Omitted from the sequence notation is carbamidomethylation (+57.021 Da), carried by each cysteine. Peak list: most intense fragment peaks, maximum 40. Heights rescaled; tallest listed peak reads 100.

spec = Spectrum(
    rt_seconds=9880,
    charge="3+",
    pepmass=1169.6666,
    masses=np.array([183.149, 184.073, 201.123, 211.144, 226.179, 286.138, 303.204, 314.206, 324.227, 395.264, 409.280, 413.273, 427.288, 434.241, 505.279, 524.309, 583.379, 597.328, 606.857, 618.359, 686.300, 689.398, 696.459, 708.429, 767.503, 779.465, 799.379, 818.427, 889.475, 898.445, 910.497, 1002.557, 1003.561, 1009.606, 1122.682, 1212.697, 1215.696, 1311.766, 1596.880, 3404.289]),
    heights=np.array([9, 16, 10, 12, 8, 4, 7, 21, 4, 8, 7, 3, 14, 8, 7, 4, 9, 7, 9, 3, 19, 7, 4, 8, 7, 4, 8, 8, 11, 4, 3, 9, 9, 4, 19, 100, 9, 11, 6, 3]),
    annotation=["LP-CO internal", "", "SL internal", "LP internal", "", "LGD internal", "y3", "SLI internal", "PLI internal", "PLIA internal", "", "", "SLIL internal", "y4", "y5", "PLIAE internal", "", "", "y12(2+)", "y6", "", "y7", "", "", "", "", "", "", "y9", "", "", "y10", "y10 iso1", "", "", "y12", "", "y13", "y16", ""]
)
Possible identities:
  FKSLILVGLAQNLPDSTLGDLVPLIAEALAMGVK (90%)
Modified residues: none
Molecular formula: C161H272N38O46S
Mass error: -1.5 ppm
Share of listed intensity explained: 65%
Backbone bonds with an ion: 10 of 33
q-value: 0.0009
Specificity: one end was not made by the enzyme

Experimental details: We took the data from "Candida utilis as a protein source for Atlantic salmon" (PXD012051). Sample species: Salmo salar. Sample conditions: material: blood plasma. Peptides were generated by digestion with trypsin. The instrument in this experiment was Q Exactive.